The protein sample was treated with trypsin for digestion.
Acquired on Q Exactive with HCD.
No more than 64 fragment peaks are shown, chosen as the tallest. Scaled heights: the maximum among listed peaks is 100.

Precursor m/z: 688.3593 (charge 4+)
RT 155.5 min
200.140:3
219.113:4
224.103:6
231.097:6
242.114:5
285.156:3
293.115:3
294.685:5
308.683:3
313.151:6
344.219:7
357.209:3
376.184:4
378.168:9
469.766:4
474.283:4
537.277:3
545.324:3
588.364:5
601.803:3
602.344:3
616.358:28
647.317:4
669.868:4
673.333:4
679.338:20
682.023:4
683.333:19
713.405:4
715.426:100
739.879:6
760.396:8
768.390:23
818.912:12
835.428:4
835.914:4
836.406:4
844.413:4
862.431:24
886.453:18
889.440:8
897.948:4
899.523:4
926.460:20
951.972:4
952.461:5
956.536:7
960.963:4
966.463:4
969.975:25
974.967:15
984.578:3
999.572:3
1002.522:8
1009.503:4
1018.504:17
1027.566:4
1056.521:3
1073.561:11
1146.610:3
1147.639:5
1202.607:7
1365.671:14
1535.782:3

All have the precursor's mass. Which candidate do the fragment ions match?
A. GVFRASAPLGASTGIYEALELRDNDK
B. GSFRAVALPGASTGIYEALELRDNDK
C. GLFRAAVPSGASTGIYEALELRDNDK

GLFRAAVPSGASTGIYEALELRDNDK, choice C. Matched b and y ion counts: 21 for A, 22 for B and 27 for C.

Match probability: 99%
Assigned peaks: 224.103 internal-PSG-H2O | 242.114 internal-PSG | 293.115 internal-YE | 308.683 b_6^2 | 313.151 internal-PSGA | 376.184 y_3 | 469.766 b_10-H2O^2 | 474.283 b_4 | 545.324 b_5 | 588.364 a_6 | 601.803 y_10^2 | 616.358 b_6 | 647.317 y_5 | 679.338 y_19^3 | 683.333 y_11^2 | 715.426 b_7 | 739.879 y_12^2 | 760.396 y_6 | 768.390 y_13^2 | 818.912 y_14^2 | 862.431 y_15^2 | 889.440 y_7 | 897.948 y_16^2 | 926.460 y_17^2 | 956.536 b_10 | 960.963 y_18-H2O^2 | 969.975 y_18^2 | 999.572 a_11 | 1002.522 y_8 | 1009.503 y_19-H2O^2 | 1018.504 y_19^2 | 1027.566 b_11 | 1073.561 y_9 | 1202.607 y_10 | 1365.671 y_11 | 1535.782 y_13